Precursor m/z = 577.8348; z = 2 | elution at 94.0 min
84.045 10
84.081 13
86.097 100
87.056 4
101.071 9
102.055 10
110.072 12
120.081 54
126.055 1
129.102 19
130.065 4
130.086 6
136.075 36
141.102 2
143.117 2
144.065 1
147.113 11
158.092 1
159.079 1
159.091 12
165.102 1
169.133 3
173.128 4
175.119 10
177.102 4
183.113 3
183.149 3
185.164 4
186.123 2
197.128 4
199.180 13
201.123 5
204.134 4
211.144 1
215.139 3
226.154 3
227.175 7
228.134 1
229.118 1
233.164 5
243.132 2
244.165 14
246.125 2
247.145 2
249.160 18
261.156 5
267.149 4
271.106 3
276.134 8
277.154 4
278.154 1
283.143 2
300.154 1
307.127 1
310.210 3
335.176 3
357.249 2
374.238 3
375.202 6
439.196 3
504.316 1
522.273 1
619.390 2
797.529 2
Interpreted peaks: 84.045 immonium Q-NH3, 84.081 immonium K-NH3, 86.097 immonium L/I, 101.071 immonium Q, 120.081 immonium F, 129.102 y(1)-H2O, 130.086 y(1)-NH3, 136.075 immonium Y, 147.113 y(1), 183.149 int LP-CO, 211.144 int LP, 226.154 y(2)-H2O, 228.134 int QV, 244.165 y(2), 247.145 int VF, 249.160 a(2), 276.134 int FQ, 277.154 b(2), 357.249 y(3), 375.202 int FQV, 439.196 int YFQ, 504.316 y(4), 522.273 int FQVF
Likeliest peptide: IYFQVFLPK
Match confidence: 0.99
Formula: C60H87N11O12; Precursor error: +1.3 ppm; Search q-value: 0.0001; Protein match: AN1-type zinc finger protein 1 (ZFAND1, Q8TCF1); Position in protein: 164-172; Protein's organism: Homo sapiens

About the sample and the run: Biological source: Homo sapiens. The sample: strain: UM-UC-3; material: cultured cells; genotype: empty vector control; health: urothelial carcinoma; medium: DMEM GlutaMAX with 10% fetal calf serum. The digest was prepared with trypsin. Fragmentation was carried out by HCD, with Q Exactive as the instrument.